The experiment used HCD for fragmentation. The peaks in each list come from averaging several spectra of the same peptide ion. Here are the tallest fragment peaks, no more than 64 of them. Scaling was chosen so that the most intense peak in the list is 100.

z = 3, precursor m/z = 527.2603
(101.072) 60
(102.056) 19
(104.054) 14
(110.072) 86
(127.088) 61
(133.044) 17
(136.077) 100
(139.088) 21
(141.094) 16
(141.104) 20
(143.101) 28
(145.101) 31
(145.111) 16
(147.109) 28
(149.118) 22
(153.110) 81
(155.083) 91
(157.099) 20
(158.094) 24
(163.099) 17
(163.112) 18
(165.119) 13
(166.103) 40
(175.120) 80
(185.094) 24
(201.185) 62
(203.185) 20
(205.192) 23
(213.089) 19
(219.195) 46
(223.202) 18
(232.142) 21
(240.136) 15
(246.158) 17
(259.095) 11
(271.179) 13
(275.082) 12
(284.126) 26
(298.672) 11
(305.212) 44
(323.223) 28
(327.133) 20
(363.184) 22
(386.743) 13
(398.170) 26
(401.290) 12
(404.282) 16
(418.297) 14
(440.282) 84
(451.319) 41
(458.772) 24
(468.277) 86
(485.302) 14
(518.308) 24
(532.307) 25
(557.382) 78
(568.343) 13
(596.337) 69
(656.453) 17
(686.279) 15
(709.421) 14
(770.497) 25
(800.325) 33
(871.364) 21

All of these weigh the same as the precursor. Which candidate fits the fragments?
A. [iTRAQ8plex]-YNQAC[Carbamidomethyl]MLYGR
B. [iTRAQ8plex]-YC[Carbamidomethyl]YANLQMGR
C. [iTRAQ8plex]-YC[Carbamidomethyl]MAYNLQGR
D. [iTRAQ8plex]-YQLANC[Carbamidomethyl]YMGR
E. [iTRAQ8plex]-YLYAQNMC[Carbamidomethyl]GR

The answer is D. Matching the b and y ions to the spectrum gives 3 for A, 4 for B, 3 for C, 9 for D and 3 for E.

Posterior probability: 0.99
Marked peaks: 101.07 (imm Q) | 104.05 (imm M) | 133.04 (imm C(cam)) | 136.08 (imm Y) | 158.09 (y1-NH3+) | 175.12 (y1+) | 232.14 (y2+) | 305.21 (cleaved tag) | 363.18 (y3+) | 440.28 (a1+) | 468.28 (b1+) | 568.34 (a2+) | 596.34 (b2+) | 686.28 (y5+) | 709.42 (b3+) | 800.33 (y6+) | 871.36 (y7+)